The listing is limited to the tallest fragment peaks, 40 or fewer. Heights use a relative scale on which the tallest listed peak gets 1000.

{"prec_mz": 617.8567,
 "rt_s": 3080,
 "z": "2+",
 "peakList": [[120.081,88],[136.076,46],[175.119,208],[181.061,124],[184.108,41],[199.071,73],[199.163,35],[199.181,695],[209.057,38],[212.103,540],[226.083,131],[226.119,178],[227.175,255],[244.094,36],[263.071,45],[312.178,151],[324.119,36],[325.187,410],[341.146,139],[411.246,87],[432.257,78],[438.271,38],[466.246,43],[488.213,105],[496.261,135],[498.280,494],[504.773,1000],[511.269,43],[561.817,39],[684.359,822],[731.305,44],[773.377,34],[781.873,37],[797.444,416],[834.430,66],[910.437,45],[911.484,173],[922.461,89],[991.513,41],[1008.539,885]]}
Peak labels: y1 at 175.119, int PN-28 at 184.108, a2 at 199.181, int PN at 212.103, b2 at 227.175, y2 at 312.178, int LPN at 325.187, y3 at 411.246, b4 at 438.271, y8-17^2 at 496.261, y4 at 498.280, y8^2 at 504.773, int PNLW at 511.269, y5 at 684.359, y6 at 797.444, y7 at 911.484, y8-17 at 991.513, y8 at 1008.539
Peptide call: ILPNLWSVHR (very high)
Mods: none
Elemental formula: C58H91N17O13
Mass error: +0.5 ppm
Cleavages seen: 8 of 9
Measured neutral mass: 1233.699 Da
Order not shown by the fragments: none

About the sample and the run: Source organism: Homo sapiens. MS/MS fragmentation: HCD.